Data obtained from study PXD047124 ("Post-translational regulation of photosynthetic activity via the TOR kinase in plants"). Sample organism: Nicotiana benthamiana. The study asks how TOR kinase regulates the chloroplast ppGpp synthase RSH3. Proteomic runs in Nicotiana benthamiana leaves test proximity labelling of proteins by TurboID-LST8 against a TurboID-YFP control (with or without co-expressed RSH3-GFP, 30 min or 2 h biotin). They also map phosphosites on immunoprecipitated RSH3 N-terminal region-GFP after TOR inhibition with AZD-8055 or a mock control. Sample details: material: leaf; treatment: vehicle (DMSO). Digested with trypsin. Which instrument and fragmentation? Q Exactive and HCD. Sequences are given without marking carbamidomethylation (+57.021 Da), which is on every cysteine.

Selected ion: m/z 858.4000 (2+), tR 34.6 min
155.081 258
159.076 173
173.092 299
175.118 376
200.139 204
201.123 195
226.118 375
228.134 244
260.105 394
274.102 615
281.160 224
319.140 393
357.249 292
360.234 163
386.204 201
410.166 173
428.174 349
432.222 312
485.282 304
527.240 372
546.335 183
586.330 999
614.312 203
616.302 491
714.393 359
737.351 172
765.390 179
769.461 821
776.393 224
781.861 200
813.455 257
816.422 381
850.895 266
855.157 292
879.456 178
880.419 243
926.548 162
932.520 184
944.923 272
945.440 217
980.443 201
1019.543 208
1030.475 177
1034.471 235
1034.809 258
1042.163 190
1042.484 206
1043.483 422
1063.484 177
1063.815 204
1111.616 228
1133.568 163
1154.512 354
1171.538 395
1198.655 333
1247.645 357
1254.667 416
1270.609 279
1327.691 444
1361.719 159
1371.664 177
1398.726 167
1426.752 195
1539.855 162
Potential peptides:
#1 TGDATVQYDAYVLHY (prob. 99%)
Modifications: none; Precursor error: +0.9 ppm; Share of listed intensity explained: 23%; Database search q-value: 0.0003; Protein match: Dirigent protein (LOC104237869, A0A1U7XU07); Location: 175-189
Matched peaks:
155.081 258 none
159.076 173 b2+
173.092 299 none
175.118 376 none
200.139 204 none
201.123 195 none
226.118 375 none
228.134 244 none
260.105 394 none
274.102 615 b3+
281.160 224 none
319.140 393 y2+
357.249 292 none
360.234 163 none
386.204 201 none
410.166 173 none
428.174 349 b5-H2O+
432.222 312 y3+
485.282 304 none
527.240 372 b6-H2O+
546.335 183 none
586.330 999 none
614.312 203 none
616.302 491 none
714.393 359 none
737.351 172 none
765.390 179 y6+
769.461 821 none
776.393 224 none
781.861 200 none
813.455 257 none
816.422 381 none
850.895 266 none
855.157 292 none
879.456 178 none
880.419 243 y7+
926.548 162 none
932.520 184 none
944.923 272 none
945.440 217 none
980.443 201 none
1019.543 208 none
1030.475 177 none
1034.471 235 none
1034.809 258 none
1042.163 190 none
1042.484 206 none
1043.483 422 y8+
1063.484 177 none
1063.815 204 none
1111.616 228 none
1133.568 163 none
1154.512 354 y9-NH3+
1171.538 395 y9+
1198.655 333 none
1247.645 357 none
1254.667 416 none
1270.609 279 y10+
1327.691 444 none
1361.719 159 none
1371.664 177 y11+
1398.726 167 none
1426.752 195 none
1539.855 162 none
Another precursor seems to contribute: GPAMINNSYPPAFPLK, 2+, precursor 858.94. Ions: b2+ 155.081, b3+ 226.118, y3+ 357.249, y7+ 769.461, y8+ 932.520, y11+ 1247.645